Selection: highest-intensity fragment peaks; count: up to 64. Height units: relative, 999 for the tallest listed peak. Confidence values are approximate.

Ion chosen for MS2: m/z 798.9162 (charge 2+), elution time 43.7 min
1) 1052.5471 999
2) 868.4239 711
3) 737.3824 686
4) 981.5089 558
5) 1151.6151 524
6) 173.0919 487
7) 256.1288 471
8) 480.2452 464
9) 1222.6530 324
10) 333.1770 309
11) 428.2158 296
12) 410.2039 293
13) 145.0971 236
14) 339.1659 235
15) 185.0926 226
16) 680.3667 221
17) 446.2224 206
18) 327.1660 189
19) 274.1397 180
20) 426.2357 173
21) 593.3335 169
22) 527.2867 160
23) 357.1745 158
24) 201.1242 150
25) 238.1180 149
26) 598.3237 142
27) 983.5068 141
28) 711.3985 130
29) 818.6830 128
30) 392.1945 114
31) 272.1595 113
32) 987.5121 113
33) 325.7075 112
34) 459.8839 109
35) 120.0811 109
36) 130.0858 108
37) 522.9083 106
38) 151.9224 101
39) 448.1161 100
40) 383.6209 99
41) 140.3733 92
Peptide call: TATTAVALMGSLFGEK
Match confidence: confident, 99%
Modified residues: none; Molecular formula: C70H117N17O23S; Calculated monoisotopic mass: 1595.8229 Da; Error: -3.2 ppm; Explained intensity: 76%; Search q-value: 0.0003; Precursor neutral mass: 1595.818 Da
Peak labels:
1) 1052.5471 999 y10
2) 868.4239 711 y8
3) 737.3824 686 y7
4) 981.5089 558 y9
5) 1151.6151 524 y11
6) 173.0919 487 b2
7) 256.1288 471 b3-H2O
8) 480.2452 464 y4
9) 1222.6530 324 y12
10) 333.1770 309 y3
11) 428.2158 296 b5-H2O
12) 410.2039 293 unassigned
13) 145.0971 236 a2
14) 339.1659 235 unassigned
15) 185.0926 226 unassigned
16) 680.3667 221 y6
17) 446.2224 206 b5
18) 327.1660 189 unassigned
19) 274.1397 180 b3
20) 426.2357 173 unassigned
21) 593.3335 169 y5
22) 527.2867 160 b6-H2O
23) 357.1745 158 b4-H2O
24) 201.1242 150 SL internal
25) 238.1180 149 unassigned
26) 598.3237 142 b7-H2O
27) 983.5068 141 unassigned
28) 711.3985 130 b8-H2O
29) 818.6830 128 unassigned
30) 392.1945 114 unassigned
31) 272.1595 113 TAV internal
32) 987.5121 113 unassigned
33) 325.7075 112 unassigned
34) 459.8839 109 unassigned
35) 120.0811 109 imm(F)
36) 130.0858 108 y1-NH3
37) 522.9083 106 unassigned
38) 151.9224 101 unassigned
39) 448.1161 100 unassigned
40) 383.6209 99 unassigned
41) 140.3733 92 unassigned

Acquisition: The peptides result from digestion with trypsin. Spectra were recorded on Q Exactive HF using HCD fragmentation.